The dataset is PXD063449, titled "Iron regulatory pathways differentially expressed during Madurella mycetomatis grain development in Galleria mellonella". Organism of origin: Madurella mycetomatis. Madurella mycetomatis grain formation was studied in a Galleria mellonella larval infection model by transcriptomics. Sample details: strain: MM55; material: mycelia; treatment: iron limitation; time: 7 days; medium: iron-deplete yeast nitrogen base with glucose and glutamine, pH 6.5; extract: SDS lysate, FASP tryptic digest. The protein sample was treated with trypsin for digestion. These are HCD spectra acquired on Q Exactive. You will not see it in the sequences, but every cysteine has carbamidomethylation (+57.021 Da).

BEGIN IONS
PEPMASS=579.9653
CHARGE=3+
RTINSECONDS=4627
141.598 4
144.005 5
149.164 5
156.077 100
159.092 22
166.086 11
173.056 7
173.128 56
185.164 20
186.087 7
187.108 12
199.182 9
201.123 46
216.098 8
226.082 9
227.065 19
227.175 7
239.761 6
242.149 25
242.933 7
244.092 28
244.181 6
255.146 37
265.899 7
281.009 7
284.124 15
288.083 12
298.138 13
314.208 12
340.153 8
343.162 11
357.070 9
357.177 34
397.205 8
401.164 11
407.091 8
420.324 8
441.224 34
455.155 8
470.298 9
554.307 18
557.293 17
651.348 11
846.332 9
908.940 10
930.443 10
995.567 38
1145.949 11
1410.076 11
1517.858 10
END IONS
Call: TVLQDVQDGDLIWVH (prob. 99%)
Chemical formula: C78H120N20O25
Precursor mass error: +0.4 ppm
Explained intensity: 60%
Bond coverage: 7 of 14
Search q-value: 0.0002
Protein: Trehalose-6-phosphate synthase (MMYC01_203289, A0A175W9X0)
Position in protein: 137-151
Neutral mass: 1736.874 Da
Cleavage: one end was not made by the enzyme
Order not fixed by the main ion series: T1-V2, Q4-D5, V6-L11
Interpreted peaks:
mz,ion
156.077,y1
159.092,imm(W)
173.056,internal DG
173.128,a2
199.182,internal LI-CO
201.123,b2
216.098,internal QD-CO
227.175,internal LI
242.149,internal LQ
244.092,internal QD
255.146,y2
288.083,internal DGD
314.208,b3
343.162,internal QDV
357.177,internal LQD
401.164,internal DGDL
441.224,y3
554.307,y4
557.293,b5